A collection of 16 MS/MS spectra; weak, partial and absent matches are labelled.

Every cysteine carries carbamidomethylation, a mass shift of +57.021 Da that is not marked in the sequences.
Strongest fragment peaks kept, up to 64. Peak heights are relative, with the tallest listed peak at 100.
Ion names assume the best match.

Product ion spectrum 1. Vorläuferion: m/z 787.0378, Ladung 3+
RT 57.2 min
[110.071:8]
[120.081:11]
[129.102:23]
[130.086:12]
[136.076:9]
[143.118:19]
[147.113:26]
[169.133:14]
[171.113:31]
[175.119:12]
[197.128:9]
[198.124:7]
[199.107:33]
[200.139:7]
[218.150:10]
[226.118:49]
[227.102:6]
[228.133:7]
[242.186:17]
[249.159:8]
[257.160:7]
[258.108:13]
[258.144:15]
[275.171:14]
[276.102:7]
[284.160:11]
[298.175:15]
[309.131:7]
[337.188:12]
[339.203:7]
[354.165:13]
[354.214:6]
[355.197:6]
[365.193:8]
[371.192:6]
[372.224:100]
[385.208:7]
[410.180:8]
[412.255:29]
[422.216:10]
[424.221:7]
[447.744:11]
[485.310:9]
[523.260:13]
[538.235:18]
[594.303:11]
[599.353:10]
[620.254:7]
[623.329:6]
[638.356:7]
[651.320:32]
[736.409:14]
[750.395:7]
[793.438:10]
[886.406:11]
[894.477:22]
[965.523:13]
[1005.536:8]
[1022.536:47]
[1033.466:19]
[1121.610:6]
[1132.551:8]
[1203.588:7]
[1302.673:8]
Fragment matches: 147.113 [y1], 275.171 [y2], 372.224 [y3], 485.310 [y4], 599.353 [y5], 736.409 [y6], 793.438 [y7], 894.477 [y8], 447.744 [y8^2+], 965.523 [y9], 1022.536 [y10], 1121.610 [y11], 197.128 [b2], 284.160 [b3], 129.102 [y1-H2O], 130.086 [y1-NH3], 257.160 [y2-H2O], 258.144 [y2-NH3], 354.214 [y3-H2O], 355.197 [y3-NH3], 169.133 [a2], 228.133 [internal VGA], 309.131 [internal GHN], 339.203 [internal IPQ], 365.193 [internal HNI], 410.180 [internal TGHN], 422.216 [internal GHNI], 110.071 [imm(H)], 120.081 [imm(F)]
Top candidate: PVSCFNIQ(deam)MCVGATGHNIPQK 55% or PVSCFN(deam)IQMCVGATGHNIPQK 45%
Same sequence; the site is what is uncertain.
Protein's organism: Homo sapiens

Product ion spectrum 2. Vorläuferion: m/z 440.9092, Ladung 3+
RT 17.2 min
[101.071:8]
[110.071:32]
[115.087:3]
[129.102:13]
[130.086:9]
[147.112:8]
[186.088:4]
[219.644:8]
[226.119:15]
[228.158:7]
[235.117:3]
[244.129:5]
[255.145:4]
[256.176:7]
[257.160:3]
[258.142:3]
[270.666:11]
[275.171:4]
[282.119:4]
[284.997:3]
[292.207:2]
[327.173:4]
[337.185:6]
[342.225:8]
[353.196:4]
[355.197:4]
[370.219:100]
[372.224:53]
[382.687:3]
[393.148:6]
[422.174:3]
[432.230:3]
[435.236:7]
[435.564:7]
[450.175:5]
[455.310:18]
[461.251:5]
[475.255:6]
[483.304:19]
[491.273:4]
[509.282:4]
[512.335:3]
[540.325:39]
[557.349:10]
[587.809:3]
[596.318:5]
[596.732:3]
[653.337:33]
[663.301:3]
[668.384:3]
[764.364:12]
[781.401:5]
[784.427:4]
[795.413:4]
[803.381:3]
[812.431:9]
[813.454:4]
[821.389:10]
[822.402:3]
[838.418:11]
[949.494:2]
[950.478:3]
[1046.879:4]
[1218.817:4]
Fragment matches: 147.112 [y1], 275.171 [y2], 372.224 [y3], 509.282 [y4], 255.145 [y4^2+], 596.318 [y5], 653.337 [y6], 327.173 [y6^2+], 781.401 [y7], 838.418 [y8], 256.176 [b2], 370.219 [b3], 483.304 [b4], 540.325 [b5], 270.666 [b5^2+], 668.384 [b6], 812.431 [b8], 949.494 [b9], 475.255 [b9^2+], 587.809 [b11^2+], 129.102 [y1-H2O], 130.086 [y1-NH3], 257.160 [y2-H2O], 258.142 [y2-NH3], 355.197 [y3-NH3], 491.273 [y4-H2O], 764.364 [y7-NH3], 382.687 [y7-NH3^2+], 821.389 [y8-NH3], 353.196 [b3-NH3], 795.413 [b8-NH3], 342.225 [a3], 455.310 [a4], 435.236 [p-NH3^3+], 186.088 [internal GQ], 226.119 [internal PQ], 235.117 [internal HP], 282.119 [internal GSH], 101.071 [imm(Q)], 110.071 [imm(H)]
Top candidate: RVNIGQGSHPQK 99%
Formula: C55H93N21O17
Protein's organism: Homo sapiens

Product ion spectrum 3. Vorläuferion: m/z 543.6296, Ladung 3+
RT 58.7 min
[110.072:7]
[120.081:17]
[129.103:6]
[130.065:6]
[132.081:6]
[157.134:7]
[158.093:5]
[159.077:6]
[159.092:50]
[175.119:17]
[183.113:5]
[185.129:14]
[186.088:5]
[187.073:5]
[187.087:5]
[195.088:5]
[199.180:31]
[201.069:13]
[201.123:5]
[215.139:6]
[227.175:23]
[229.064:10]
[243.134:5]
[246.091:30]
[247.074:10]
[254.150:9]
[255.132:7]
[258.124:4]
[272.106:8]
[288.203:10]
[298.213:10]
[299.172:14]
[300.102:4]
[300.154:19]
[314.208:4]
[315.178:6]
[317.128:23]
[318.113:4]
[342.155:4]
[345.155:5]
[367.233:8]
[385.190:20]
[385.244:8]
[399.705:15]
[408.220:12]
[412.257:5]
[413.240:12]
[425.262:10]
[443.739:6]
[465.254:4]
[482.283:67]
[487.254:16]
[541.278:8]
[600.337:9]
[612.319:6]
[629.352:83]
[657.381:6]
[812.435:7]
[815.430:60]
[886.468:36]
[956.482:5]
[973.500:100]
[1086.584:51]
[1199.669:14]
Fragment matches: 175.119 [y1], 288.203 [y2], 425.262 [y3], 482.283 [y4], 629.352 [y5], 315.178 [y5^2+], 815.430 [y6], 408.220 [y6^2+], 886.468 [y7], 443.739 [y7^2+], 973.500 [y8], 487.254 [y8^2+], 1086.584 [y9], 1199.669 [y10], 600.337 [y10^2+], 246.091 [b2], 317.128 [b3], 158.093 [y1-NH3], 465.254 [y4-NH3], 612.319 [y5-NH3], 399.705 [y6-NH3^2+], 956.482 [y8-NH3], 229.064 [b2-NH3], 300.102 [b3-NH3], 157.134 [internal AL-CO], 159.077 [internal SA], 183.113 [internal LS-H2O], 185.129 [internal AL], 186.088 [internal NA], 195.088 [internal GH], 199.180 [internal LL-CO], 201.123 [internal LS], 227.175 [internal LL], 258.124 [internal AW], 298.213 [internal ALL], 299.172 [internal NAL], 314.208 [internal LLS], 342.155 [internal FGH], 345.155 [internal SAW], 385.244 [internal LLSA], 412.257 [internal NALL], 110.072 [imm(H)], 120.081 [imm(F)], 159.092 [imm(W)]
Top candidate: MNALLLSAWFGHLR 99%
Formula: C76H117N21O17S
Protein's organism: Homo sapiens

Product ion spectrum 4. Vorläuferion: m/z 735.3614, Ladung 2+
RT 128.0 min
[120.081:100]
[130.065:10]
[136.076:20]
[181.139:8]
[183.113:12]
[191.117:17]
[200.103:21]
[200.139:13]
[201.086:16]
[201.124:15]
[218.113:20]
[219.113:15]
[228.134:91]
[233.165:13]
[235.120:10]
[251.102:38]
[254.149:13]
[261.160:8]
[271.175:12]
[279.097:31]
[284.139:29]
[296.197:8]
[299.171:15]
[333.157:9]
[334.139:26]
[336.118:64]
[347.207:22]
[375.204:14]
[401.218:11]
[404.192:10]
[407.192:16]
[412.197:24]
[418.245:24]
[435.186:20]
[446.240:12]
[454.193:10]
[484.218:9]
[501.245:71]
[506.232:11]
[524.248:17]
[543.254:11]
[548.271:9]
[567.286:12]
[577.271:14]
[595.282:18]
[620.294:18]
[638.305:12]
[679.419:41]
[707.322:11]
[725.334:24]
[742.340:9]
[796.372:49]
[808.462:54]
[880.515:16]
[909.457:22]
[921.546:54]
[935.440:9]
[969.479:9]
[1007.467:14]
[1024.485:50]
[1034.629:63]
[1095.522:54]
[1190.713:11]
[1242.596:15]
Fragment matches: 218.113 [y2], 404.192 [y3], 501.245 [y4], 638.305 [y5], 725.334 [y6], 796.372 [y7], 909.457 [y8], 1024.485 [y9], 1095.522 [y10], 1242.596 [y11], 228.134 [b3], 375.204 [b4], 446.240 [b5], 969.479 [b10], 200.103 [y2-H2O], 201.086 [y2-NH3], 484.218 [y4-NH3], 707.322 [y6-H2O], 543.254 [b6-H2O], 200.139 [a3], 347.207 [a4], 418.245 [a5], 191.117 [internal FA-CO], 219.113 [internal FA], 233.165 [internal LF-CO], 235.120 [internal HP], 261.160 [internal LF], 284.139 [internal PW], 334.139 [internal FAD], 412.197 [internal PWQ], 120.081 [imm(F)]
Top candidate: GGLFADIASHPWQA 99%
Formula: C68H96N18O19
Protein's organism: Homo sapiens

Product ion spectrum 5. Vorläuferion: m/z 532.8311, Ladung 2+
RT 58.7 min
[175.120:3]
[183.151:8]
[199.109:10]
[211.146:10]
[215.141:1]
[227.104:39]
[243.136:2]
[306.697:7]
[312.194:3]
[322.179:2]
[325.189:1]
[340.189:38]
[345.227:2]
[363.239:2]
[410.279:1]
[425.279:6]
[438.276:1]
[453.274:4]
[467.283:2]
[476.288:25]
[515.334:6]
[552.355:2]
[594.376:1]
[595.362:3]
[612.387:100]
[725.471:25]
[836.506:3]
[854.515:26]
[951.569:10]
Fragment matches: 175.120 [y1], 345.227 [y3], 515.334 [y5], 612.387 [y6], 306.697 [y6^2+], 725.471 [y7], 363.239 [y7^2+], 854.515 [y8], 951.569 [y9], 476.288 [y9^2+], 211.146 [b2], 340.189 [b3], 453.274 [b4], 595.362 [y6-NH3], 836.506 [y8-H2O], 467.283 [y9-H2O^2+], 322.179 [b3-H2O], 183.151 [a2], 312.194 [a3], 425.279 [a4], 199.109 [internal PE-CO], 215.141 [internal EL-CO], 227.104 [internal PE], 243.136 [internal EL], 325.189 [internal PGLG], 438.276 [internal PGLGL]
Top candidate: LPELPGLGLR 99%
Formula: C49H85N13O13
Protein's organism: Homo sapiens

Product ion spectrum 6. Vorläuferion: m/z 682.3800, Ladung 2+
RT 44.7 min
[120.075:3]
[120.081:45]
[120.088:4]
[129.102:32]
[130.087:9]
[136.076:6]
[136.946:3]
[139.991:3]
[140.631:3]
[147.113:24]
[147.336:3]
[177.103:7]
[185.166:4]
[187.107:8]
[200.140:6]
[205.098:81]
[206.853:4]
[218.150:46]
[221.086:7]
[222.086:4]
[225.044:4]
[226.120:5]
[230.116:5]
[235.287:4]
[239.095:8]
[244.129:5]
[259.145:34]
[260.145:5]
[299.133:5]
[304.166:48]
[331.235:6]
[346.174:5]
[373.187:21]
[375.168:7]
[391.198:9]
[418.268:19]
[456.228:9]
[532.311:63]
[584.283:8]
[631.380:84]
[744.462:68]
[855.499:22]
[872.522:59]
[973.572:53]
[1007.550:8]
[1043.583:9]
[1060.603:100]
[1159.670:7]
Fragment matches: 147.113 [y1], 218.150 [y2], 331.235 [y3], 418.268 [y4], 532.311 [y5], 631.380 [y6], 744.462 [y7], 872.522 [y8], 973.572 [y9], 1060.603 [y10], 1159.670 [y11], 205.098 [b2], 304.166 [b3], 391.198 [b4], 129.102 [y1-H2O], 130.087 [y1-NH3], 200.140 [y2-H2O], 855.499 [y8-NH3], 1043.583 [y10-NH3], 373.187 [b4-H2O], 177.103 [a2], 187.107 [internal VS], 226.120 [internal GVS-H2O], 230.116 [internal TQ], 244.129 [internal GVS], 120.081 [imm(F)]
Top candidate: FGVSTQLVNSIAK 90%
Formula: C61H102N16O19
Protein's organism: Homo sapiens

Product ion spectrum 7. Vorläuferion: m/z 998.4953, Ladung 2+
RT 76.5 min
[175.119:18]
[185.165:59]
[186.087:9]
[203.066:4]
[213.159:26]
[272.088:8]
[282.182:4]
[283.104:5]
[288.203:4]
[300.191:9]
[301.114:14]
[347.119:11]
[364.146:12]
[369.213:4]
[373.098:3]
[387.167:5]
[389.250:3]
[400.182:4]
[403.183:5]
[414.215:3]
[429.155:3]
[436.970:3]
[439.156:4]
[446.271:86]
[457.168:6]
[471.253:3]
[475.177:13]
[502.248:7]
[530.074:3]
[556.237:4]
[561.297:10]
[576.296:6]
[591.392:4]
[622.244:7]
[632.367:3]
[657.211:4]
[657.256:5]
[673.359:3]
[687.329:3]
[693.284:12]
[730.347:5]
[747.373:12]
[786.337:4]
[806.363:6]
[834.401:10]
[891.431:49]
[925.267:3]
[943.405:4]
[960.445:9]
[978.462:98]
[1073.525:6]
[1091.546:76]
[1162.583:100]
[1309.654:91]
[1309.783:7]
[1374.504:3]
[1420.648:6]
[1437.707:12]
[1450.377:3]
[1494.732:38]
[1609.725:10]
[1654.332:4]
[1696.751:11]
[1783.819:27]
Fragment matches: 175.119 [y1], 288.203 [y2], 389.250 [y3], 446.271 [y4], 561.297 [y5], 747.373 [y6], 891.431 [y8], 978.462 [y9], 1091.546 [y10], 1309.654 [y12], 1437.707 [y13], 1494.732 [y14], 1783.819 [y17], 213.159 [b2], 300.191 [b3], 502.248 [b5], 687.329 [b7], 834.401 [b8], 730.347 [y6-NH3], 960.445 [y9-H2O], 282.182 [b3-H2O], 369.213 [b4-H2O], 185.165 [a2], 186.087 [internal GQ], 203.066 [internal SD], 301.114 [internal DGQ], 347.119 [internal SSDG], 403.183 [internal ISSD]
Top candidate: VISSDGQFALSGSWDGTLR 99%
Formula: C87H134N24O30
Protein's organism: Homo sapiens

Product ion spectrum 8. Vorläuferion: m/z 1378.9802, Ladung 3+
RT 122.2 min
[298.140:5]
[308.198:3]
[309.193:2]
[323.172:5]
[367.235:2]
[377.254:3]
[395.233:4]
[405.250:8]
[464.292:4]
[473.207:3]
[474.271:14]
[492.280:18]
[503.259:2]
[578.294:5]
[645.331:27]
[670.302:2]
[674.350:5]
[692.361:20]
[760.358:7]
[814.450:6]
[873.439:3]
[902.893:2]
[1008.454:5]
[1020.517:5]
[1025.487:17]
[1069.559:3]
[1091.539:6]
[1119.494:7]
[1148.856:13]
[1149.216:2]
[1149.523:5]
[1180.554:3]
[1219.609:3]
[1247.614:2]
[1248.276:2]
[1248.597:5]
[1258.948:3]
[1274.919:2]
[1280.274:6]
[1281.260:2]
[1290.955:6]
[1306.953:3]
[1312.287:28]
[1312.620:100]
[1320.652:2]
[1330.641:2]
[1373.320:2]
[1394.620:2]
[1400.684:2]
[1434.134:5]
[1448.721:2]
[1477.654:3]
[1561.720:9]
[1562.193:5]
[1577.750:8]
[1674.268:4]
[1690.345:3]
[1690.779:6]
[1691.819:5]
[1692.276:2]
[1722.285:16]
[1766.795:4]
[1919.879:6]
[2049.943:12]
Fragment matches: 503.259 [y4], 645.331 [y6], 323.172 [y6^2+], 760.358 [y7], 873.439 [y8], 1020.517 [y9], 1091.539 [y10], 1219.609 [y11], 1320.652 [y12], 1448.721 [y13], 1577.750 [y14], 2049.943 [y18], 1025.487 [y18^2+], 1722.285 [y31^2+], 1312.287 [y36^3+], 298.140 [b3], 692.361 [b7], 674.350 [b7-H2O], 1373.320 [p-NH3^3+], 308.198 [internal PPL], 405.250 [internal PPPL], 473.207 [internal PPYD], 492.280 [internal PPPLS], 578.294 [internal PPQPAS], 670.302 [internal PAEEDK], 1312.620 [y36^3+ iso1]
Top candidate: EAPPPLSPPQPASPAEEDKM(ox)PPYDEQTQAFIDAAQEAR 90%
Formula: C180H272N46O64S
Protein's organism: Homo sapiens

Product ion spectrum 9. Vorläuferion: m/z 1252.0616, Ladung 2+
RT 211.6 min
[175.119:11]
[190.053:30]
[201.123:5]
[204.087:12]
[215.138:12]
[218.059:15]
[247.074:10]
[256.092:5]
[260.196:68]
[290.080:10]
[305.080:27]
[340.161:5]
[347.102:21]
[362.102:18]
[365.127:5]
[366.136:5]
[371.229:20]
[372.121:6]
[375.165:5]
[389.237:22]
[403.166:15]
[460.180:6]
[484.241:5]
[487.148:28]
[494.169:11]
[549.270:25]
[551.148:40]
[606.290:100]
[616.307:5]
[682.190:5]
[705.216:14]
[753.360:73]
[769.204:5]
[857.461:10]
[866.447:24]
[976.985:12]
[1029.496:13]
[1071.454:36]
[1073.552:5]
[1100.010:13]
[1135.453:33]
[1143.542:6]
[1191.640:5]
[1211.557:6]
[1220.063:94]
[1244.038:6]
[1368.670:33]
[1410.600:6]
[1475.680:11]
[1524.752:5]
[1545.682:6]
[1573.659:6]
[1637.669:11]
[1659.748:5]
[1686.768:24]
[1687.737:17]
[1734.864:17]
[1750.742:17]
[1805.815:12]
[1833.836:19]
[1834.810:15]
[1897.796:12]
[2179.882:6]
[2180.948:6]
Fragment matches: 260.196 [y2], 389.237 [y3], 549.270 [y4], 606.290 [y5], 753.360 [y6], 866.447 [y7], 1029.496 [y8], 1143.542 [y9], 1368.670 [y11], 1524.752 [y12], 976.985 [y16^2+], 1100.010 [y18^2+], 190.053 [b1], 305.080 [b2], 551.148 [b4], 682.190 [b5], 1135.453 [b9], 1637.669 [b13], 1750.742 [b14], 1897.796 [b15], 371.229 [y3-H2O], 372.121 [b3-CH4SO], 487.148 [b4-CH4SO], 705.216 [b6-CH4SO], 1071.454 [b9-CH4SO], 1410.600 [b12-CH4SO], 1833.836 [b15-CH4SO], 1220.063 [p-CH4SO^2+], 218.059 [internal GC], 247.074 [internal DM], 290.080 [internal CE], 340.161 [internal PQN], 347.102 [internal GCE], 362.102 [internal DMD], 365.127 [internal FGC], 403.166 [internal CEL], 494.169 [internal FGCE], 616.307 [internal PQNYL]
Top candidate: (ac)-M(ox)DMDMSPLRPQNYLFGCELK 99%
Formula: C107H167N27O34S4
Protein's organism: Homo sapiens

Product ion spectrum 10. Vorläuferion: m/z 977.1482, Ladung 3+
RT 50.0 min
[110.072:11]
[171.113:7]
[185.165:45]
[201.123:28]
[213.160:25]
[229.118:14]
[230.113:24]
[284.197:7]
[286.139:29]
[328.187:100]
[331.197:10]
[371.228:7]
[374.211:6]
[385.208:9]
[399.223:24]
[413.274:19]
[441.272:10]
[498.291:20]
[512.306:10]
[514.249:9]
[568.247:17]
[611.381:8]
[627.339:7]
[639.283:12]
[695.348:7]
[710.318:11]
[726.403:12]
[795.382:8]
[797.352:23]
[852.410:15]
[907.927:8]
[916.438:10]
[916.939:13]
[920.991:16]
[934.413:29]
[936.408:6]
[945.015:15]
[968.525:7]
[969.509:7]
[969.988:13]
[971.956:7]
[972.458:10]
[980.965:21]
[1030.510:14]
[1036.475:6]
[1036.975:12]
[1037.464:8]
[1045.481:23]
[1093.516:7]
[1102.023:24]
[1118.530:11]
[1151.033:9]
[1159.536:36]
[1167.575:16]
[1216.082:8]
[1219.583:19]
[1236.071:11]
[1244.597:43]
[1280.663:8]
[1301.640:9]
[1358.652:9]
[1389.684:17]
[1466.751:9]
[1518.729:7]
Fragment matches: 916.939 [y19^2+], 1301.640 [y26^2+], 213.160 [b2], 328.187 [b3], 441.272 [b4], 498.291 [b5], 611.381 [b6], 726.403 [b7], 968.525 [b9], 907.927 [y19-H2O^2+], 972.458 [y20-H2O^2+], 1036.975 [y21-H2O^2+], 1037.464 [y21-NH3^2+], 1093.516 [y22-H2O^2+], 1151.033 [y23-H2O^2+], 1236.071 [y25-H2O^2+], 1389.684 [b28-H2O^2+], 185.165 [a2], 413.274 [a4], 230.113 [internal SAA], 284.197 [internal IGL], 286.139 [internal DIG], 385.208 [internal VDIG], 399.223 [internal DIGL], 110.072 [imm(H)]
Top candidate: LVDIGLDLEEQNAEGLTALHSAAGGSHPD 90%
Formula: C124H197N35O47
Protein's organism: Homo sapiens
Looks chimeric with: M(ox)LLIWLHGVATAGENPSK [z=2] - 331.197 [y3], 374.211 [b3], 1030.510 [y11], 1167.575 [y12], 1280.663 [y13]

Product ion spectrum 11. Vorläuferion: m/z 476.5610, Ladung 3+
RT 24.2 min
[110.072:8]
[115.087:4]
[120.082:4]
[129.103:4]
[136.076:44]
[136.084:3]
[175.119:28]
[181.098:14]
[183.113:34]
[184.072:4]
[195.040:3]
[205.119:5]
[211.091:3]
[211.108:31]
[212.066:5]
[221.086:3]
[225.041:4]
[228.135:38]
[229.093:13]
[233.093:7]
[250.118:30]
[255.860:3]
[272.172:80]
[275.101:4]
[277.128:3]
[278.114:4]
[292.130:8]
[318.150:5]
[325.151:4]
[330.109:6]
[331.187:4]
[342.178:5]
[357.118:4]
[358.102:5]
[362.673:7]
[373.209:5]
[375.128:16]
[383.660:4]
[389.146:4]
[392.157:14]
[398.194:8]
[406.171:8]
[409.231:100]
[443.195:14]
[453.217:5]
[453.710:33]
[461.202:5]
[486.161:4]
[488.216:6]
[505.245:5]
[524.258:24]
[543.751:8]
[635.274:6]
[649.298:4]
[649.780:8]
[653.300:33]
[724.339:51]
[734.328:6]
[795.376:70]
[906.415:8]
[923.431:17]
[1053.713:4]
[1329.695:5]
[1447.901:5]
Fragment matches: 175.119 [y1], 272.172 [y2], 409.231 [y3], 205.119 [y3^2+], 524.258 [y4], 653.300 [y5], 724.339 [y6], 362.673 [y6^2+], 795.376 [y7], 398.194 [y7^2+], 923.431 [y8], 543.751 [y9^2+], 228.135 [b2], 342.178 [b3], 505.245 [b4], 318.150 [y5-H2O^2+], 906.415 [y8-NH3], 453.217 [y8-H2O^2+], 453.710 [y8-NH3^2+], 211.108 [b2-NH3], 325.151 [b3-NH3], 488.216 [b4-NH3], 229.093 [internal NN], 250.118 [internal NY-CO], 278.114 [internal NY], 292.130 [internal YQ], 392.157 [internal NNY], 406.171 [internal NYQ], 110.072 [imm(H)], 136.076 [imm(Y)]
Top candidate: LNNYQAAEDHPR 99%
Formula: C60H90N20O21
Protein's organism: Homo sapiens

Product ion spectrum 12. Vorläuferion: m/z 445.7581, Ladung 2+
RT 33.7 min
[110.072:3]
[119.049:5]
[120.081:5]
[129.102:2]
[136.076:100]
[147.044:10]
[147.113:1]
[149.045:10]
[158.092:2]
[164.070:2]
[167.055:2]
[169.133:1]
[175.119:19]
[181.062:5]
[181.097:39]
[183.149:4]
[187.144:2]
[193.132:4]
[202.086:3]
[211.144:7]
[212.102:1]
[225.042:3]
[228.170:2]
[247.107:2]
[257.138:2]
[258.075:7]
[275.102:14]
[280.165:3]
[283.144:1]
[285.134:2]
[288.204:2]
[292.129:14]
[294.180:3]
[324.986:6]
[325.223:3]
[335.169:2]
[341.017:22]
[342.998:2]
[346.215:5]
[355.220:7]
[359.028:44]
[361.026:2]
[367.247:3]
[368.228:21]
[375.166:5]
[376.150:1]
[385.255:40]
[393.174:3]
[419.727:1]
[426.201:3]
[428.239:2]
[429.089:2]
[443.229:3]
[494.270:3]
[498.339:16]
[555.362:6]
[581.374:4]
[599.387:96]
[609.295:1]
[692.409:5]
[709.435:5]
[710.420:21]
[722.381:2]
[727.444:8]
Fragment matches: 175.119 [y1], 288.204 [y2], 385.255 [y3], 498.339 [y4], 599.387 [y5], 727.444 [y6], 292.129 [b2], 393.174 [b3], 158.092 [y1-NH3], 367.247 [y3-H2O], 368.228 [y3-NH3], 581.374 [y5-H2O], 709.435 [y6-H2O], 710.420 [y6-NH3], 355.220 [y6-H2O^2+], 275.102 [b2-NH3], 375.166 [b3-H2O], 376.150 [b3-NH3], 183.149 [internal LP-CO], 211.144 [internal LP], 136.076 [imm(Y)]
Top candidate: YQTLPLR 99%
Formula: C41H67N11O11
Protein's organism: Homo sapiens

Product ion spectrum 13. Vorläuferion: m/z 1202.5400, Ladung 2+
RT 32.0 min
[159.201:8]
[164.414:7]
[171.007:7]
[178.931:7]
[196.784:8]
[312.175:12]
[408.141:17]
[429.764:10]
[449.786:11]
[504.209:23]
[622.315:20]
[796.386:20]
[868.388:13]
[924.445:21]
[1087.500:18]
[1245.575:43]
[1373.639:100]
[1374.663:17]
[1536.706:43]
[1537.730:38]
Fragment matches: 622.315 [y6], 796.386 [y8], 924.445 [y10], 1087.500 [y11], 1245.575 [y13], 1373.639 [y15], 1536.706 [y16]
Top candidate: TSSYTAQEYGAGTYGASSTTSTGR 90%
Formula: C99H150N28O42
Protein's organism: Homo sapiens

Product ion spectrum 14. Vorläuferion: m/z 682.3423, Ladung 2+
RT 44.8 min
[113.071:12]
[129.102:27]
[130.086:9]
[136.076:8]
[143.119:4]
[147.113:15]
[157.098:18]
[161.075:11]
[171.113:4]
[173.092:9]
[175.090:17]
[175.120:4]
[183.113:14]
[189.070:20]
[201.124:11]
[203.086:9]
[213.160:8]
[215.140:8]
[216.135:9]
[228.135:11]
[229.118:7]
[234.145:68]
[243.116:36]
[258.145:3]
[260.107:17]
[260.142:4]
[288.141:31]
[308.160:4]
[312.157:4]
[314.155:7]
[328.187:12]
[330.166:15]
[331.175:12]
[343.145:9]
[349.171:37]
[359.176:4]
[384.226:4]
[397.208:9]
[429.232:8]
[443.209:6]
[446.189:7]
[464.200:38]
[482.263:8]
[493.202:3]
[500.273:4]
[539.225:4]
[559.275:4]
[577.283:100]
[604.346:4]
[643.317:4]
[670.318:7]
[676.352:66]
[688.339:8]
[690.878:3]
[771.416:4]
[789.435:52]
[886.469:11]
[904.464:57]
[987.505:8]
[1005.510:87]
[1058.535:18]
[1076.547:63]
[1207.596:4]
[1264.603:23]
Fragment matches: 147.113 [y1], 234.145 [y2], 349.171 [y3], 464.200 [y4], 577.283 [y5], 676.352 [y6], 789.435 [y7], 904.464 [y8], 1005.510 [y9], 1076.547 [y10], 1207.596 [y11], 1264.603 [y12], 157.098 [b2], 288.141 [b3], 359.176 [b4], 688.339 [b7], 130.086 [y1-NH3], 216.135 [y2-H2O], 446.189 [y4-H2O], 559.275 [y5-H2O], 330.166 [y6-NH3^2+], 987.505 [y9-H2O], 1058.535 [y10-H2O], 670.318 [b7-H2O], 129.102 [a2], 260.142 [a3], 161.075 [internal GM-CO], 173.092 [internal AT], 175.090 [internal MA-CO], 189.070 [internal GM], 201.124 [internal DL-CO], 203.086 [internal MA], 213.160 [internal LV], 229.118 [internal DL], 260.107 [internal GMA], 328.187 [internal DLV], 429.232 [internal TDLV]
Top candidate: VGMATDLVLDDSK 99%
Formula: C57H98N14O22S
Protein's organism: Homo sapiens

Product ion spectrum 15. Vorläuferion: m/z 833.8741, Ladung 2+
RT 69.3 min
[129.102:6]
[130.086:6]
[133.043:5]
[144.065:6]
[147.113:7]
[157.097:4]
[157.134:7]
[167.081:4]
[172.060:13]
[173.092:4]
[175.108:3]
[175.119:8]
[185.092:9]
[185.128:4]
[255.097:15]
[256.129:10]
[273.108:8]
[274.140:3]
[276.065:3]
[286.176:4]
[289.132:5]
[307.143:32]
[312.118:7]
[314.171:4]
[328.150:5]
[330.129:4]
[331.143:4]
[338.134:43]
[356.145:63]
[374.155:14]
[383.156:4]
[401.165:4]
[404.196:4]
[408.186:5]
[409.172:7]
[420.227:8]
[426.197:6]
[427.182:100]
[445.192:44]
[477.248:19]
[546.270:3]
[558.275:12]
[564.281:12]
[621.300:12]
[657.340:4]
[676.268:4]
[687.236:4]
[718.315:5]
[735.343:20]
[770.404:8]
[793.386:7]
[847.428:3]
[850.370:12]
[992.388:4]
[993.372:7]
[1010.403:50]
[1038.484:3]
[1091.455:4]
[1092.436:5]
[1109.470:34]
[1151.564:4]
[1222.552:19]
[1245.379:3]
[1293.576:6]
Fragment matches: 147.113 [y1], 307.143 [y2], 420.227 [y3], 477.248 [y4], 564.281 [y5], 621.300 [y6], 735.343 [y7], 850.370 [y8], 1010.403 [y9], 1109.470 [y10], 1222.552 [y11], 172.060 [b1], 273.108 [b2], 374.155 [b3], 445.192 [b4], 558.275 [b5], 657.340 [b6], 129.102 [y1-H2O], 130.086 [y1-NH3], 289.132 [y2-H2O], 546.270 [y5-H2O], 718.315 [y7-NH3], 992.388 [y9-H2O], 993.372 [y9-NH3], 1091.455 [y10-H2O], 1092.436 [y10-NH3], 255.097 [b2-H2O], 356.145 [b3-H2O], 427.182 [b4-H2O], 144.065 [a1], 157.134 [internal AL-CO], 173.092 [internal TA], 185.128 [internal AL], 256.129 [internal TTA-H2O], 274.140 [internal TTA], 276.065 [internal CD], 286.176 [internal TAL], 331.143 [internal GLC], 133.043 [imm(C(cam))]
Top candidate: (ac)-ETTALVCDNGSGLCK 99%
Formula: C66H111N19O27S2
Protein's organism: Homo sapiens

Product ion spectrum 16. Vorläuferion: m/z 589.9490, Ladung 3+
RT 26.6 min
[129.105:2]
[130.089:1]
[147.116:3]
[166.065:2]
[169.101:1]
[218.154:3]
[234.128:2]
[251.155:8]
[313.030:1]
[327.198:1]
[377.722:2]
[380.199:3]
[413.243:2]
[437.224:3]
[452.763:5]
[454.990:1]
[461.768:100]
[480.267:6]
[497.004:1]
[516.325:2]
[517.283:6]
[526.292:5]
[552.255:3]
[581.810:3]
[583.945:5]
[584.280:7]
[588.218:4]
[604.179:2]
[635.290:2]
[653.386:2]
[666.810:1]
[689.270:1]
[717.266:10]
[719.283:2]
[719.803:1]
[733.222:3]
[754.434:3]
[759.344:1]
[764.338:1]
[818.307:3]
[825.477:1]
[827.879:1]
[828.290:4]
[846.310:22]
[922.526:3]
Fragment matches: 147.116 [y1], 218.154 [y2], 516.325 [y5], 653.386 [y6], 327.198 [y6^2+], 754.434 [y7], 377.722 [y7^2+], 825.477 [y8], 413.243 [y8^2+], 922.526 [y9], 461.768 [y9^2+], 526.292 [y10^2+], 129.105 [y1-H2O], 130.089 [y1-NH3], 452.763 [y9-H2O^2+], 517.283 [y10-H2O^2+], 581.810 [y11-H2O^2+], 584.280 [p-NH3^3+], 169.101 [internal PA]
Top candidate: IQEGCEEPATHNALAK 90%
Formula: C73H118N22O27S
Protein's organism: Homo sapiens

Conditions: Source species: Homo sapiens. Peptides were fragmented with HCD.